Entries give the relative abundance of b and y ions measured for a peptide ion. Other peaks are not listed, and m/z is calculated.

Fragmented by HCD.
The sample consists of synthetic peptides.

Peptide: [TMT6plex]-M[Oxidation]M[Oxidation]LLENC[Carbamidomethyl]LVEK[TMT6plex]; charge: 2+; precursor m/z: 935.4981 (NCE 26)
376.276 100 y1
377.206 26 b1
505.318 69 y2
524.241 12 b2
604.387 31 y3
637.325 14 b3
717.471 17 y4
750.409 17 b4
877.501 19 y5
879.452 19 b5
991.544 48 y6
1120.587 36 y7
1153.525 5 b7
1233.671 24 y8
1266.609 5 b8
1346.755 12 y9
1494.720 14 b10

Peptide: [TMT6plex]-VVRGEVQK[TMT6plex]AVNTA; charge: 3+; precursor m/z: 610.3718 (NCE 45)
191.103 55 y2
292.708 30 b3++
305.146 5 y3
321.218 6 b4++
329.239 100 b1
385.740 62 b5++
428.307 62 b2
435.274 11 b6++
499.303 37 b7++
584.408 10 b3
641.430 5 b4
677.932 30 b8++
713.451 25 b9++
762.985 5 b10++
770.472 36 b5
820.006 6 b11++
832.509 10 y6
869.541 19 b6
870.530 8 b12++
997.599 44 b7

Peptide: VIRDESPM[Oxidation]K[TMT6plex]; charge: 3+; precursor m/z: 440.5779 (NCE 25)
213.160 3 b2
310.686 100 y3++
350.685 3 b6++
354.202 6 y4++
376.276 24 y1
399.211 4 b7++
484.288 2 b4
523.311 18 y2
554.287 19 y7++
610.829 10 y8++
613.330 10 b5
620.364 8 y3
700.362 49 b6

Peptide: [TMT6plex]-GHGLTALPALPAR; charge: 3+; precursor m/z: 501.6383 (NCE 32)
175.119 3 y1
212.629 2 b2++
241.140 7 b3++
297.682 12 b4++
312.695 24 y6++
343.209 11 y3
348.206 30 b5++
369.237 2 y7++
383.724 32 b6++
424.251 4 b2
440.266 3 b7++
456.293 8 y4
481.272 10 b3
527.330 12 y5
594.356 6 b4
624.383 100 y6
695.404 5 b5
737.467 6 y7
766.441 18 b6
808.504 5 y8
879.525 8 b7
909.552 4 y9

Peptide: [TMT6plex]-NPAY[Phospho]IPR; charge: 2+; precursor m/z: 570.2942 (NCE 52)
175.119 55 y1
272.172 54 y2
344.213 100 b1
385.256 6 y3
441.266 24 b2
512.303 71 b3
628.285 4 y4
699.323 4 y5
755.333 9 b4
796.375 10 y6

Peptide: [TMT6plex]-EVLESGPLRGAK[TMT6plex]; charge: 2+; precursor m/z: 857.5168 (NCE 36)
359.213 100 b1
376.276 65 y1
447.313 8 y2
458.281 79 b2
464.301 11 y7++
504.334 42 y3
507.816 53 y8++
571.365 41 b3
605.853 21 b9++
634.364 7 b10++
669.883 7 b11++
700.408 52 b4
787.440 24 b5
844.461 23 b6
870.572 14 y6
927.594 27 y7
1014.626 65 y8
1054.598 12 b8
1143.668 46 y9
1210.699 11 b9
1256.752 56 y10
1338.758 13 b11
1355.821 48 y11

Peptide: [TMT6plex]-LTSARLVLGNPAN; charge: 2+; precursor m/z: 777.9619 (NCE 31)
133.061 4 y1
204.098 5 y2
301.151 63 y3
343.254 24 b1
415.194 4 y4
436.282 1 b6++
444.302 8 b2
472.215 3 y5
485.816 7 b7++
531.334 3 b3
542.358 14 b8++
570.869 8 b9++
585.299 4 y6
602.371 3 b4
627.890 68 b10++
676.417 40 b11++
684.367 1 y7
711.935 100 b12++
758.472 4 b5
871.556 2 b6
970.625 5 b7
1024.590 2 y10
1083.709 5 b8
1111.622 4 y11
1140.730 4 b9
1212.670 9 y12
1254.773 22 b10

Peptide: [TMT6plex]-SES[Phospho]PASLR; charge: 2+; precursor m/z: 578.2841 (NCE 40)
175.119 58 y1
288.203 12 y2
317.202 15 b1
375.235 14 y3
446.245 21 b2
543.325 100 y5
613.243 3 b3
781.333 3 b5

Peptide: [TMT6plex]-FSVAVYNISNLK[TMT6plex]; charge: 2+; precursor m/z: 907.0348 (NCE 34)
376.276 82 y1
377.239 56 b1
464.271 64 b2
489.360 29 y2
563.339 66 b3
603.403 25 y3
634.376 100 b4
690.435 60 y4
733.445 74 b5
803.519 21 y5
896.508 29 b6
917.562 34 y6
1010.551 25 b7
1080.625 40 y7
1123.635 15 b8
1179.693 19 y8
1210.667 6 b9
1250.731 22 y9
1324.710 5 b10
1349.799 5 y10
1436.831 9 y11
1437.794 8 b11

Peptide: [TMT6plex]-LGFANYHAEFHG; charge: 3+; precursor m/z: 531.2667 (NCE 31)
213.098 37 y2
343.254 6 b1
349.156 35 y6++
360.167 18 y3
400.276 11 b2
430.688 14 y7++
487.709 6 y8++
489.209 12 y4
516.777 33 b7++
523.228 4 y9++
547.344 35 b3
552.295 28 b8++
560.246 57 y5
616.817 100 b9++
618.381 30 b4
625.273 5 y11++
690.351 54 b10++
697.305 33 y6
732.424 75 b5
860.369 4 y7
895.488 39 b6